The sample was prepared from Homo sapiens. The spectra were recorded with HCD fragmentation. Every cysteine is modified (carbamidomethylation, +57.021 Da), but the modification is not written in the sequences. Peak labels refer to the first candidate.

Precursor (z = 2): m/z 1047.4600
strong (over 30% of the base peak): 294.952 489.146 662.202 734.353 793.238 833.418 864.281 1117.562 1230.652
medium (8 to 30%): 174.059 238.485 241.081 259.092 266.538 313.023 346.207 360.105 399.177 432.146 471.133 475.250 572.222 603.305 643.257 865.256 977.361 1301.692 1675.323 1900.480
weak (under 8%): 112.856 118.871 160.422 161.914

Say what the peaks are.
346.21 y3, 475.25 y4, 603.31 y5, 734.35 y6, 833.42 y7, 1117.56 y10, 1230.65 y11, 1301.69 y12, 174.06 b1, 432.15 b3, 662.20 b5, 793.24 b6, 864.28 b7, 977.36 b8, 241.08 int EE-H2O, 259.09 int EE, 360.11 int EDD, 489.15 int EEDD

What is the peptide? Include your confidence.
1. [+42.0106]-MEEDDMALANVVMQEAQK: 0.99